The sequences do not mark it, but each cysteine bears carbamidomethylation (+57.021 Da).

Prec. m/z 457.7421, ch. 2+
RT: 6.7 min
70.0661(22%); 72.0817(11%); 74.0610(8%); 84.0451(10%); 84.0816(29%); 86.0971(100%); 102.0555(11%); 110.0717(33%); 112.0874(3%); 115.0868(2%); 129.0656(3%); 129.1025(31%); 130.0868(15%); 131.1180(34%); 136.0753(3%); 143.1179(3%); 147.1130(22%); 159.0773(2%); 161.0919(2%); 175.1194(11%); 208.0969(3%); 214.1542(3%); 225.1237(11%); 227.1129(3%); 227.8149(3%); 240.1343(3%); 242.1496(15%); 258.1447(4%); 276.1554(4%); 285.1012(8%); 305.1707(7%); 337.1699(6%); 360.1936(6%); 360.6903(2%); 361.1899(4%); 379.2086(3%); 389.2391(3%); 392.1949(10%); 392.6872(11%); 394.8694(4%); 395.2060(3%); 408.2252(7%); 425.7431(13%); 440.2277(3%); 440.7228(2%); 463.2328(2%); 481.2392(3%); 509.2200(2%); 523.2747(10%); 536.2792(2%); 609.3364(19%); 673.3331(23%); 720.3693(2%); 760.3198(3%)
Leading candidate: LQHM(ox)IEK 0.99
Modified residues: oxidation on M4; Chemical formula: C39H67N11O12S; Monoisotopic mass: 913.4691 Da; Precursor mass error: +0.6 ppm; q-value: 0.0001; Species: Myxococcus xanthus; Neutral mass: 913.470 Da; Order taken from the database: L1-Q2
Explained peaks: [(86.0971, "imm(L/I)"), (110.0717, "imm(H)"), (129.1025, "y1-H2O"), (84.0816, "imm(K-NH3)"), (673.3331, "y5"), (147.1130, "y1"), (609.3364, "y5-CH4SO"), (130.0868, "y1-NH3"), (242.1496, "b2"), (425.7431, "precursor-CH4SO++"), (392.6872, "y6-NH3++"), (225.1237, "b2-NH3"), (102.0555, "imm(E)"), (84.0451, "imm(E-H2O)"), (392.1949, "y6-H2O++"), (285.1012, "internal-HM(ox)"), (305.1707, "y5-CH4SO++"), (337.1699, "y5++"), (276.1554, "y2"), (258.1447, "y2-H2O"), (214.1542, "a2"), (389.2391, "y3"), (379.2086, "b3"), (536.2792, "y4"), (509.2200, "b4-NH3")]

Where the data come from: This sample is of Myxococcus xanthus DK 1622 origin. Conditions of this sample: strain: DK1622 derivative. enzyme=trypsin. Spectra from Q Exactive.